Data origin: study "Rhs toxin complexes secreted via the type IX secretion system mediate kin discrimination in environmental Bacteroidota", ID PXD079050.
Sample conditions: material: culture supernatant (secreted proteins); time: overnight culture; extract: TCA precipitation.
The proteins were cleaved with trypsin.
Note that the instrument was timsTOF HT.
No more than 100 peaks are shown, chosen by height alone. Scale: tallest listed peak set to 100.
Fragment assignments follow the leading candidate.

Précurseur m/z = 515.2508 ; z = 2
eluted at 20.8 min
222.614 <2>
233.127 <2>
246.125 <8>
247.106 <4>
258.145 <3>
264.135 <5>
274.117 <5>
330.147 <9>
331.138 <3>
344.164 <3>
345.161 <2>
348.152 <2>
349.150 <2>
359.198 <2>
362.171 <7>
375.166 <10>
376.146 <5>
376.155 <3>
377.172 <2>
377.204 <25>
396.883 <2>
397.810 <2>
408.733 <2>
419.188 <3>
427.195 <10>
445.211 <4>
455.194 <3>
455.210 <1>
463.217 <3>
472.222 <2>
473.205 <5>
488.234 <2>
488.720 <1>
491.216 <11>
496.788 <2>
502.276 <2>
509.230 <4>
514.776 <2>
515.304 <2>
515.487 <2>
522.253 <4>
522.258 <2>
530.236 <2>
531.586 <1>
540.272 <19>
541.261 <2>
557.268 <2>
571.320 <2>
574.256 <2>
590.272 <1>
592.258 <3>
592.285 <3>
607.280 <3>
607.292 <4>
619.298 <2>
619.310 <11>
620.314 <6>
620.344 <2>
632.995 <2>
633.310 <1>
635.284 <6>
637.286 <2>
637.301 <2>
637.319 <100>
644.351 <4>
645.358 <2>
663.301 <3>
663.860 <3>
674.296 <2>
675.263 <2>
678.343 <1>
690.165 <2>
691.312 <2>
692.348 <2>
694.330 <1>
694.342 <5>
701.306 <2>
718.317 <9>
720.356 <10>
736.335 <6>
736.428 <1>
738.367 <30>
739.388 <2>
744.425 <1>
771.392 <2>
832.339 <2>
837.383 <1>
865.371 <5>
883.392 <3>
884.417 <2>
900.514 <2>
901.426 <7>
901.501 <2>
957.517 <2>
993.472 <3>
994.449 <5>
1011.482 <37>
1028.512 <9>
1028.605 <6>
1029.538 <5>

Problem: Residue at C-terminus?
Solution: Lysine, symbol K.

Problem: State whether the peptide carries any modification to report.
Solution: Modifications to report: none.

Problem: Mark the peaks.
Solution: 258.145: y2-H2O | 264.135: a2 | 274.117: b2-H2O | 344.164: internal YTP-H2O | 359.198: y3-H2O | 362.171: internal YTP | 375.166: b3-H2O | 376.146: b3-NH3 | 377.204: y3 | 463.217: internal TPYT | 472.222: b4-H2O | 473.205: b4-NH3 | 491.216: internal PYTE | 522.258: y4-H2O | 540.272: y4 | 619.310: y5-H2O | 620.314: y5-H2O M+1 | 635.284: b5-H2O | 637.319: y5 | 720.356: y6-H2O | 736.335: b6-H2O | 738.367: y6 | 865.371: b7-H2O | 883.392: b7 | 884.417: y7-NH3 | 901.426: y7

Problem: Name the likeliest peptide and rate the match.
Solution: QYTPYTEK
Confidence: 99%
Alternative assignments: -

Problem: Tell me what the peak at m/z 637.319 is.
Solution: The signal at m/z 637.319 corresponds to y5, namely the last 5 residues (PYTEK), charge 1+.